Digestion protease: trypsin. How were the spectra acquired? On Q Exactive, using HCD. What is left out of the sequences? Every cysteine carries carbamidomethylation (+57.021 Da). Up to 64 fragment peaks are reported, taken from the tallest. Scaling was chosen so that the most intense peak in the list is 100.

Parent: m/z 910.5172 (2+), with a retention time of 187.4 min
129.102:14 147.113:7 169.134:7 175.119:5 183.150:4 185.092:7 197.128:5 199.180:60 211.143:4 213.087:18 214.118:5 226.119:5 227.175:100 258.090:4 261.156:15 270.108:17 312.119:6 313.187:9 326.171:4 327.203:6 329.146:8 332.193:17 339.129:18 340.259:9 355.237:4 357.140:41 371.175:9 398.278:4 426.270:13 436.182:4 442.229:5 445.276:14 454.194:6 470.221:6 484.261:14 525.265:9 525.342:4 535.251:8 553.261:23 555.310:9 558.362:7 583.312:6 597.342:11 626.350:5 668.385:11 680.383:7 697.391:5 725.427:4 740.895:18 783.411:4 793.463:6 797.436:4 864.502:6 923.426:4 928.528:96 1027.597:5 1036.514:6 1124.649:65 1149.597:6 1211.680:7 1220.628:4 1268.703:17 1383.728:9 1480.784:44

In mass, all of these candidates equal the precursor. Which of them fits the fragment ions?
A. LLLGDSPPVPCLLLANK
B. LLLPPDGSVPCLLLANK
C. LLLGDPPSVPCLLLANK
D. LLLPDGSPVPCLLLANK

Answer: D
Matching the b and y ions to the spectrum gives 14 for A, 14 for B, 14 for C and 17 for D.

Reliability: 0.99
Peak identities: 147.113 y1; 261.156 y2; 332.193 y3; 445.276 y4; 558.362 y5; 928.528 y8; 1027.597 y9; 1124.649 y10; 1211.680 y11; 1268.703 y12; 1383.728 y13; 1480.784 y14; 740.895 y14++; 797.436 y15++; 227.175 b2; 340.259 b3; 1149.597 b11; 129.102 y1-H2O; 597.342 y11-H2O++; 199.180 a2; 169.134 internal PV-CO; 183.150 internal LP-CO; 185.092 internal SP; 197.128 internal PV; 211.143 internal LP; 213.087 internal PD; 258.090 internal PC; 270.108 internal PDG; 326.171 internal LPD; 357.140 internal PDGS; 371.175 internal PCL; 454.194 internal PDGSP; 484.261 internal PCLL; 553.261 internal PDGSPV; 680.383 internal PVPCLL